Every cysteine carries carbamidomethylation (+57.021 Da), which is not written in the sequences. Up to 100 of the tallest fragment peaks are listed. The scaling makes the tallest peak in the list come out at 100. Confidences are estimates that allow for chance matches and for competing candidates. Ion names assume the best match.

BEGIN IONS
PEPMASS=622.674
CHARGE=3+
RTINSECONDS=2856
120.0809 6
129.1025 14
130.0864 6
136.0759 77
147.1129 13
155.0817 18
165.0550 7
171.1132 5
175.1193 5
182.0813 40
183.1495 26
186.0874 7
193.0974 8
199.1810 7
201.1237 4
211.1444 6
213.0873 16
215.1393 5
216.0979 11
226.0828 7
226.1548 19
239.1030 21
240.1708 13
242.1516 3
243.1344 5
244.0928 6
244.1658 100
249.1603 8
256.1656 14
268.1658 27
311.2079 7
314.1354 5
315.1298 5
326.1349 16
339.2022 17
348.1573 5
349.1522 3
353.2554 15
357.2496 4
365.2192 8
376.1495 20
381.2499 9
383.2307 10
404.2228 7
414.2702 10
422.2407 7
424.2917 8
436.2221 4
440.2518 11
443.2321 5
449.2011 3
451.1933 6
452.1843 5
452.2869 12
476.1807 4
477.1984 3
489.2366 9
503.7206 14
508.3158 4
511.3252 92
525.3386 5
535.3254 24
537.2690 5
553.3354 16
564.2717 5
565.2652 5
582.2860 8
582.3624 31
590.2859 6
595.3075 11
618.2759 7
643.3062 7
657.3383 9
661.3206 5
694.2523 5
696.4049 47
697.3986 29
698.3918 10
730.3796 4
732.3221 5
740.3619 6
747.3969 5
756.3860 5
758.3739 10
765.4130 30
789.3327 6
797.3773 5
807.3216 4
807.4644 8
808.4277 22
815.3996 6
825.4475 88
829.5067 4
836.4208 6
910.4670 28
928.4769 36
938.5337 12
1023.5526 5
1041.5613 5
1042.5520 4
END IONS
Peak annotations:
129.1025	y1-H2O
130.0864	y1-NH3
136.0759	immonium Y
147.1129	y1
155.0817	internal GP
171.1132	b2
183.1495	internal PI-CO
186.0874	internal NA
211.1444	internal PI
213.0873	internal PD
215.1393	internal IQ[Deamidated]-CO
216.0979	internal Q[Deamidated]N-CO
226.1548	y2-H2O
240.1708	a3
243.1344	internal IQ[Deamidated]
244.0928	internal Q[Deamidated]N
244.1658	y2
256.1656	y5++
268.1658	b3
314.1354	internal TPD
315.1298	internal Q[Deamidated]NA
339.2022	internal GPIA
353.2554	a4
357.2496	y3
365.2192	internal PGLP
376.1495	internal PDY
381.2499	b4
383.2307	internal PIAT
414.2702	y4
424.2917	a5
452.2869	b5
477.1984	internal TPDY
489.2366	internal PDYI
511.3252	y5
525.3386	a6
535.3254	b6-H2O
553.3354	b6
582.3624	y6
595.3075	internal PIATPD
618.2759	internal PDYIQ[Deamidated]
657.3383	y12++
696.4049	y7
732.3221	internal PDYIQ[Deamidated]N
747.3969	b8-H2O
765.4130	b8
808.4277	y8-NH3
825.4475	y8
910.4670	b9-H2O
928.4769	b9
938.5337	y9
1023.5526	b10-H2O
1041.5613	b10
Plausible peptides:
1) IGPIATPDYIQ[Deamidated]NAPGLPK (uncertain, 50%)
2) IGPIATPDYIQN[Deamidated]APGLPK (uncertain, 45%)
The site of the modification is ambiguous.
Measured neutral mass: 1865.000 Da

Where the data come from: Species: Homo sapiens. Cleavage enzyme: trypsin. Fragmentation was done with HCD.